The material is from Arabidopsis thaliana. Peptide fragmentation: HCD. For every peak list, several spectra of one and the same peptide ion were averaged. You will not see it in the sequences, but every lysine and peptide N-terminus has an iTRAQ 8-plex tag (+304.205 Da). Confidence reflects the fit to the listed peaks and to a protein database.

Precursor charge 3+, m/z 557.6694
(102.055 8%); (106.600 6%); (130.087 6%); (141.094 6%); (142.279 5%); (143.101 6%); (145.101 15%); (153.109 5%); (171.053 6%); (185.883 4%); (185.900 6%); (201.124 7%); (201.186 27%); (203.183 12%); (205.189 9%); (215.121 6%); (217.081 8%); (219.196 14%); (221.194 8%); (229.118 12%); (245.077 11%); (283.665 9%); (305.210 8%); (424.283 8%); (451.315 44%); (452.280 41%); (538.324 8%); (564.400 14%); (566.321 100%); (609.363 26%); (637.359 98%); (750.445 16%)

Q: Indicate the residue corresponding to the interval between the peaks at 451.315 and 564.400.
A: For a gap of 113.085, the match is leucine or isoleucine (L/I), with residue mass 113.084.

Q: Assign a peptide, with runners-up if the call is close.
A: {"FNAILDELK": 0.99}

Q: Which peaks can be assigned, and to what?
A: 566.321 b2, 637.359 b3, 451.315 y1, 452.280 b1, 609.363 a3, 750.445 b4, 564.400 y2, 229.118 int LD, 245.077 int DE, 305.210 cleaved tag, 538.324 a2, 424.283 a1, 102.055 E immonium, 217.081 int DE-CO, 201.124 int LD-CO

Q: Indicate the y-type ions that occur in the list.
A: y1 and y2.

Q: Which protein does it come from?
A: Carbamoyl phosphate synthase arginine-specific large chain, chloroplastic (CARB, Q42601), residues 781 to 789.

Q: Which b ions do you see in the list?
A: b1, b2, b3 and b4.

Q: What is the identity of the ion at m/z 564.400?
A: It is y2 at m/z 564.400: the last 2 residues (LK), charge 1+.